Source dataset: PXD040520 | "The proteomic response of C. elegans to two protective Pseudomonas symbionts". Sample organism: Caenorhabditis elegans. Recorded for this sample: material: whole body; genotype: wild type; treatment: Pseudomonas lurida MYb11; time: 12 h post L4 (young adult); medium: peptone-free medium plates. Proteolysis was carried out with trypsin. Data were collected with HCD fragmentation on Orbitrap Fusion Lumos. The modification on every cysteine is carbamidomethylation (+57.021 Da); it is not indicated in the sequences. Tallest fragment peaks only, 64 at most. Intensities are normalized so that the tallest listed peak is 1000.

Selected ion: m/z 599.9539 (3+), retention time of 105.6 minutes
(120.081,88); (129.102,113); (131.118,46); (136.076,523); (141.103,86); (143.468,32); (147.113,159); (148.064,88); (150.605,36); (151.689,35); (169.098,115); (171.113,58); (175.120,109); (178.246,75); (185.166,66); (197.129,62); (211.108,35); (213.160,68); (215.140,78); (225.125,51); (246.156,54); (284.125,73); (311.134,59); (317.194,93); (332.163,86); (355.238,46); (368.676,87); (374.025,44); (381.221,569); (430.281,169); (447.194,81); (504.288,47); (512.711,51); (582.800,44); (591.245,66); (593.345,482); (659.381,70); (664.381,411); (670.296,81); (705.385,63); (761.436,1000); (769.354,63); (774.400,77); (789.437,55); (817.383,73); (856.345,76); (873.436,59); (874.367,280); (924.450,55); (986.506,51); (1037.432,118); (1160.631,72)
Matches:
1. LGEM(ox)PADSGYPAYLAAR: very strong, 99%
Matched intensity: 66%
Species: Caenorhabditis elegans
Order not fixed by the main ion series: L1-G2, E3-M4, P5-G9
Explained peaks: 175.120 [y1] | 246.156 [y2] | 317.194 [y3] | 430.281 [y4] | 593.345 [y5] | 664.381 [y6] | 761.436 [y7] | 381.221 [y7++] | 171.113 [b2] | 447.194 [b4] | 874.367 [b9] | 1037.432 [b10] | 141.103 [int PA-CO] | 169.098 [int PA] | 284.125 [int PAD] | 332.163 [int YPA] | 591.245 [int PADSGY] | 136.076 [Y immonium]